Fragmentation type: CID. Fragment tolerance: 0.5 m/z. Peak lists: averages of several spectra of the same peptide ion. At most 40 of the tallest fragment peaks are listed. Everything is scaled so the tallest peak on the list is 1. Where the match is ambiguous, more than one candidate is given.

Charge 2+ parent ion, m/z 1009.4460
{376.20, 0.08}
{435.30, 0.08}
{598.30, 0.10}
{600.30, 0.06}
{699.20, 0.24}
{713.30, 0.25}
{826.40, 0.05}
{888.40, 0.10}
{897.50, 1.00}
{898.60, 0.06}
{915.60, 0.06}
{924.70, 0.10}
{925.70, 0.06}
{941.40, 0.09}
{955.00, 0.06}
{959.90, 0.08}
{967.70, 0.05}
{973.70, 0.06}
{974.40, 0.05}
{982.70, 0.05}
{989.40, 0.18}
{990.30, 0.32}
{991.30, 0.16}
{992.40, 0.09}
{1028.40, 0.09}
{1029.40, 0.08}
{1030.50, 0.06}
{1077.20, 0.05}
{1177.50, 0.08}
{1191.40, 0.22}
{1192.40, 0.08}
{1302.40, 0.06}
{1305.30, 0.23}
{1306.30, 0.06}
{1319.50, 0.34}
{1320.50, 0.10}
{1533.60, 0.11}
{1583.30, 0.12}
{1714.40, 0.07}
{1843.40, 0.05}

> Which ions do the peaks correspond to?
y3+: 435.30
y4+: 598.30
b5+: 600.30
b6+: 699.20
y5+: 713.30
y6+: 826.40
y14-H2O++: 888.40
y14++: 897.50
y7+: 941.40
b8+: 990.30
b8+ isotope: 991.30
y8+: 1028.40
b9+: 1077.20
y9+: 1191.40
y10-NH3+: 1302.40
b11+: 1305.30
b11+ isotope: 1306.30
y10+: 1319.50
y10+ isotope: 1320.50
y12+: 1533.60

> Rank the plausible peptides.
Q(pyro)IPYDVQYSDIDYMER [99%]

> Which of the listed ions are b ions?
b5, b6, b8, b9 and b11.